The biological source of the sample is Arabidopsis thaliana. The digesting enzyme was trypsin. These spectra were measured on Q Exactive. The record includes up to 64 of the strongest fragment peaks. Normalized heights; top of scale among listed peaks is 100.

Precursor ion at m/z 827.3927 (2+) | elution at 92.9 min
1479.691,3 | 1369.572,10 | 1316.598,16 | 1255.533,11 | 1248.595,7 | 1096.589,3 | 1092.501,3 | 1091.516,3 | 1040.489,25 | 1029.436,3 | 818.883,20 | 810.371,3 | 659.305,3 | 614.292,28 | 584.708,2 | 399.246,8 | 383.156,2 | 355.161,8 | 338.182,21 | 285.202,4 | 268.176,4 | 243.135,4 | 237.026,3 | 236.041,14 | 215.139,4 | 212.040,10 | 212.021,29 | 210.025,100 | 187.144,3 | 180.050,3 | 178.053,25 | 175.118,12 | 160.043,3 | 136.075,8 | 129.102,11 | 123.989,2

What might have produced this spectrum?
KRNPEWNDFEYR
Confidence: very high, 99%
Competing matches: -

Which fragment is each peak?
immonium Y = 136.075; y1 = 175.118; b2-NH3 = 268.176; b2 = 285.202; y2 = 338.182; b3 = 399.246; y4 = 614.292; precursor-NH3^2+ = 818.883; y7 = 1029.436; b8 = 1040.489; y9 = 1255.533; b10 = 1316.598; y10 = 1369.572

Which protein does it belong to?
NAD(P)H-quinone oxidoreductase subunit H, chloroplastic (ndhH, P56753), residues 298 to 309.

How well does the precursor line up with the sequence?
theoretical_mz=827.3921; error=+0.8 ppm.